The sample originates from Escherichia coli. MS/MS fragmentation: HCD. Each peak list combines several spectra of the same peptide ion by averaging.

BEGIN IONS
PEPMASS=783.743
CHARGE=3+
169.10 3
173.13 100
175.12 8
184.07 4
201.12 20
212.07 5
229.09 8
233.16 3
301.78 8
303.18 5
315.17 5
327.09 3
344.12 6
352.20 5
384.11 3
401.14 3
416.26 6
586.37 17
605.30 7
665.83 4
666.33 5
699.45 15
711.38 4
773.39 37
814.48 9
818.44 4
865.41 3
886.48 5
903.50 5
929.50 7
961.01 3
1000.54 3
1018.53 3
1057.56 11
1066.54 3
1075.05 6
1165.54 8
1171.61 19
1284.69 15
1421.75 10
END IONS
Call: SINNDGITLHLNGADDLGLIQR - 99%
Mods: none
Molecular formula: C99H165N31O35
Share of listed intensity explained: 76%
Cleavages seen: 17 of 21
Protein match: Peptidase B (pepB, P37095)
Residues: 25-46
Organism: Escherichia coli
Explained peaks: 173.13: a2; 201.12: b2; 1171.61: y11; 586.37: y5; 1284.69: y12; 699.45: y6; 1057.56: y10; 1421.75: y13; 814.48: y7; 229.09: int. NN; 175.12: y1; 929.50: y8; 1075.05: y20++; 416.26: y3; 344.12: int. NND; 352.20: int. TLH; 666.33: b13-H2O++; 303.18: y2; 903.50: y17++; 315.17: b3; 711.38: y13++; 818.44: y15++; 1000.54: y9; 961.01: y18++; 1066.54: y20-NH3++; 401.14: int. NNDG